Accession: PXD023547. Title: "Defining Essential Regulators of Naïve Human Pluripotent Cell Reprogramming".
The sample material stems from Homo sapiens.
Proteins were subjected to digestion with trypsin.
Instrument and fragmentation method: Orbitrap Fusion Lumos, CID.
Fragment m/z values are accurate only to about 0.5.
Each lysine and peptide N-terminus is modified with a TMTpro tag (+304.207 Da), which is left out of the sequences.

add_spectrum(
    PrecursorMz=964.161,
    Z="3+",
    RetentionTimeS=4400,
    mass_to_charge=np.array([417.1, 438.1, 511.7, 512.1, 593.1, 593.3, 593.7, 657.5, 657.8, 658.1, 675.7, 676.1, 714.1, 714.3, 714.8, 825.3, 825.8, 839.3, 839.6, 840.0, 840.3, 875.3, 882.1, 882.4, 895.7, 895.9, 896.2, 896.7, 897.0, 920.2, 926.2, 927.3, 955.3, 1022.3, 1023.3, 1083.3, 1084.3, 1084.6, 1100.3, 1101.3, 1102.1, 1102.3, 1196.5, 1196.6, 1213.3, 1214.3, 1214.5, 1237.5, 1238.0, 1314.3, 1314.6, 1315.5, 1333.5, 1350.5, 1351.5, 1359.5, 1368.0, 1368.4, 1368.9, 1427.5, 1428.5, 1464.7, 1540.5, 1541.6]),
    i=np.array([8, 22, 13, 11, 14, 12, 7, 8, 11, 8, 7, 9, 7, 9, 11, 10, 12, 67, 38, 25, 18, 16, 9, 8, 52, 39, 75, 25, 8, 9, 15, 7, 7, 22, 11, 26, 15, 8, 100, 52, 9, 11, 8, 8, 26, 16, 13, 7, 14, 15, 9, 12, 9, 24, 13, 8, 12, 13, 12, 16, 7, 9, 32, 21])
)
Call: EQQNAFYEILHLPNLTEEQRN (99%)
Molecular formula: C121[13C]7H197N33[15N]2O41
Calculated mass: 2889.4582 Da
Share of listed intensity explained: 51%
Bonds covered: 10 of 20
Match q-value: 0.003
From protein: Immunoglobulin G-binding protein A (spa, P38507)
Organism: Staphylococcus aureus
Neutral mass: 2889.461 Da
Peptide ends: one end was not made by the enzyme
Stretches of unproven order: E1-A5, P13-E18, Q19-R20
Identified fragments:
mz,ion
417.1,y3
593.3,b7++
657.8,b8++
658.1,y5-NH3
676.1,y11++
839.3,b11++
875.3,b5
896.2,b12++
920.2,b20+++
1022.3,b6
1023.3,b6 13C
1100.3,y9
1101.3,y9 13C
1196.5,y10-NH3
1213.3,y10
1214.3,y10 13C
1238.0,b18++
1314.3,b8
1350.5,y11
1351.5,y11 13C
1427.5,b9
1428.5,b9 13C
1540.5,b10
1541.6,b10 13C